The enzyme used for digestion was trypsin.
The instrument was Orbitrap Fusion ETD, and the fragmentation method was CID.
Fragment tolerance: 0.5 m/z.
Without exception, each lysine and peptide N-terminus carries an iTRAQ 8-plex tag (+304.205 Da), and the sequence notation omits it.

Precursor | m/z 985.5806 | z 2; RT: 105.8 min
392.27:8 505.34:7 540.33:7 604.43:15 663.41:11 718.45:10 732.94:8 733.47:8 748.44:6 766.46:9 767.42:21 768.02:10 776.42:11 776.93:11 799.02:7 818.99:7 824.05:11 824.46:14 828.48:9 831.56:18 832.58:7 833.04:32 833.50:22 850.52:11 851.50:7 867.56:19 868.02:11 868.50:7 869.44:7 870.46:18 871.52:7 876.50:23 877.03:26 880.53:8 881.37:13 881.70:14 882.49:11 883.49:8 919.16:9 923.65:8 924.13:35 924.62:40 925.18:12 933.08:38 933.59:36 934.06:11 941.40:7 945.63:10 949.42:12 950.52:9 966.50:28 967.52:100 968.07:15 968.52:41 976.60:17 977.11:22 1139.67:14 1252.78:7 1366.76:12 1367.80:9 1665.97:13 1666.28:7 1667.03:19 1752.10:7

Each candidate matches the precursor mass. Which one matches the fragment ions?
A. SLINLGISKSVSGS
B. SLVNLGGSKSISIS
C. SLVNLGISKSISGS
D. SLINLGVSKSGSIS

Option B. Matching the b and y ions to the spectrum gives 7 for A, 16 for B, 11 for C and 9 for D.

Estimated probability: 99%
Labelled peaks:
b1 392.27
b2 505.34
b3 604.43
b4 718.45
b5 831.56
b5 13C 832.58
b11++ 833.04
b6-H2O 870.46
b13-H2O++ 924.13
b13++ 933.08
b7 945.63
parent-H2O++ 976.60
y9 1139.67
y10 1252.78
y11 1366.76
y11 13C 1367.80
b12 1752.10